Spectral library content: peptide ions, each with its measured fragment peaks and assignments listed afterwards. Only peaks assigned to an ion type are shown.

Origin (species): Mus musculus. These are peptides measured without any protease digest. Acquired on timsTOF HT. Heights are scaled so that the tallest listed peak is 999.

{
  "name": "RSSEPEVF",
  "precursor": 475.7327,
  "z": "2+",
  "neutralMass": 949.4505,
  "peaks": [[265.150, 41, "y2"], [343.657, 27, "b6^2"], [393.195, 32, "b7^2"], [432.223, 62, "a4"], [460.215, 300, "b4"], [491.250, 18, "y4"], [557.269, 52, "b5"], [658.316, 168, "a6"], [668.306, 12, "b6-H2O"], [669.288, 33, "b6-NH3"], [686.312, 999, "b6"], [757.383, 148, "a7"], [785.381, 367, "b7"]]
}
Estimated confidence: 0.98

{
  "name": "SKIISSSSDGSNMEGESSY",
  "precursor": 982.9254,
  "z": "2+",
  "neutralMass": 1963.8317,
  "peaks": [[338.134, 448, "y3-H2O"], [356.145, 999, "y3"], [361.136, 538, "GESS internal"], [425.281, 467, "b4-NH3"], [442.300, 531, "b4"], [524.201, 295, "y5-H2O"], [542.209, 595, "y5"], [671.255, 954, "y6"], [703.397, 301, "b7"], [802.284, 269, "y7"], [805.351, 237, "b16^2"], [883.863, 307, "b18-NH3^2"], [892.387, 333, "b18^2"], [905.464, 218, "b9"], [973.914, 551, "parent-H2O^2"], [1294.594, 628, "b13"], [1423.622, 263, "b14"], [1636.629, 282, "y16"]]
}
Estimated confidence: 0.99

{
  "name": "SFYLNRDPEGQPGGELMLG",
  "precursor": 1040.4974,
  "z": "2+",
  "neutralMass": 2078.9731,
  "peaks": [[320.163, 57, "y3"], [454.229, 78, "PGGEL internal"], [511.252, 40, "b4"], [773.389, 999, "y8"], [781.384, 47, "b6"], [824.368, 119, "b15^2"], [880.914, 108, "b16^2"], [881.416, 228, "b16^2+i"], [896.429, 183, "b7"], [923.443, 46, "y17^2"], [937.934, 121, "b17-NH3^2"], [946.436, 215, "b17^2"], [946.941, 373, "b17^2+i"], [958.468, 128, "y10"], [1002.977, 164, "b18^2"], [1031.489, 73, "parent-H2O^2"], [1122.530, 56, "b9"], [1307.597, 363, "b11"]]
}
Estimated confidence: 0.99

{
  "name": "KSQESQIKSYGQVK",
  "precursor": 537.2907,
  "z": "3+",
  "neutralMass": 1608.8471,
  "peaks": [[242.184, 52, "IK internal"], [345.141, 89, "SQE internal"], [405.230, 126, "y7^2"], [431.263, 178, "y4"], [436.185, 118, "SYGQ internal"], [473.236, 169, "b4"], [508.774, 58, "b9^2"], [517.290, 75, "y9-NH3^2"], [531.286, 250, "parent-H2O^3"], [531.616, 959, "parent-NH3^3"], [560.264, 131, "b5"], [569.316, 158, "y10^2"], [577.292, 112, "y5-NH3"], [594.325, 293, "y5"], [618.818, 55, "b11^2"], [633.837, 230, "y11^2"], [663.352, 162, "y6-H2O"], [670.318, 153, "b6-H2O"], [671.295, 69, "b6-NH3"], [681.358, 999, "y6"], [682.844, 153, "b12^2"], [688.326, 349, "b6"], [688.865, 100, "y12-H2O^2"], [689.359, 184, "y12-NH3^2"], [697.870, 164, "y12^2"], [732.374, 151, "b13^2"], [732.875, 224, "y13-NH3^2"], [741.387, 866, "y13^2"], [783.396, 54, "b7-H2O"], [784.383, 70, "b7-NH3"], [801.408, 391, "b7"], [809.456, 396, "y7"], [922.538, 83, "y8"]]
}
Estimated confidence: 0.99